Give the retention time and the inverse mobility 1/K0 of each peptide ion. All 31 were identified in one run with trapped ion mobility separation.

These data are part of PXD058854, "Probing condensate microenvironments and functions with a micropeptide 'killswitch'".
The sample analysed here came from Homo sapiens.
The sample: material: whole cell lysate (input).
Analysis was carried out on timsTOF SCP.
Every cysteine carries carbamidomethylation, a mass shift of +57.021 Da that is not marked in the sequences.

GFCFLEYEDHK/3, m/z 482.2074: 36.9 min, 1/K0 0.757
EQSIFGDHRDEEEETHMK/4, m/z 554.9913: 19.9 min, 1/K0 0.803
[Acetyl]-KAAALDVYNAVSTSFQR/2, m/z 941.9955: 41.9 min, 1/K0 1.135
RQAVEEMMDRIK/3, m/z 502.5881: 27.6 min, 1/K0 0.803
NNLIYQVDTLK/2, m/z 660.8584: 37.5 min, 1/K0 0.968
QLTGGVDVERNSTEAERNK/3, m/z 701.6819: 16.6 min, 1/K0 0.946
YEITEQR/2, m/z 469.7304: 15.4 min, 1/K0 0.802
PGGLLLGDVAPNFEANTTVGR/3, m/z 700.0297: 49.2 min, 1/K0 0.967
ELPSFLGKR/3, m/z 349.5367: 30.9 min, 1/K0 0.699
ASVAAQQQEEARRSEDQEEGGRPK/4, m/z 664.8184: 12.2 min, 1/K0 0.873
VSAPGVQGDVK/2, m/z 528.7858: 17.4 min, 1/K0 0.856
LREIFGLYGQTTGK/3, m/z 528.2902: 35.7 min, 1/K0 0.836
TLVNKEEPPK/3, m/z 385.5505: 13.1 min, 1/K0 0.714
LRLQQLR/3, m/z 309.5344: 20.9 min, 1/K0 0.673
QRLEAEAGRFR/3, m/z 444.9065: 16.2 min, 1/K0 0.771
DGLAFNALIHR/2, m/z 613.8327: 40.2 min, 1/K0 0.951
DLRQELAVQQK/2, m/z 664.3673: 25.0 min, 1/K0 0.970
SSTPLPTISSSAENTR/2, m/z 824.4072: 28.3 min, 1/K0 1.057
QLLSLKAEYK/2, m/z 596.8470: 28.3 min, 1/K0 0.954
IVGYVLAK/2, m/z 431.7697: 28.2 min, 1/K0 0.781
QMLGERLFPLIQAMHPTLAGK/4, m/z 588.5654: 52.8 min, 1/K0 0.894
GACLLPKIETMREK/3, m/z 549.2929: 30.5 min, 1/K0 0.841
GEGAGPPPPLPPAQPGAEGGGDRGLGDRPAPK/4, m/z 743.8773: 26.4 min, 1/K0 0.988
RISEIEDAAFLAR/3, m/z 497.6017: 35.9 min, 1/K0 0.808
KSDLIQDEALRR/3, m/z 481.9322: 20.2 min, 1/K0 0.773
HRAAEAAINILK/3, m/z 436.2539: 24.8 min, 1/K0 0.817
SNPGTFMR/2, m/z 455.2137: 19.1 min, 1/K0 0.755
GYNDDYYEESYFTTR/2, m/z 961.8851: 34.6 min, 1/K0 1.144
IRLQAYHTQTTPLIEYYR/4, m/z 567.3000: 35.9 min, 1/K0 0.882
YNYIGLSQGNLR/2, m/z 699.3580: 33.6 min, 1/K0 0.976
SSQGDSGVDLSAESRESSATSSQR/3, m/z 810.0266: 17.6 min, 1/K0 0.942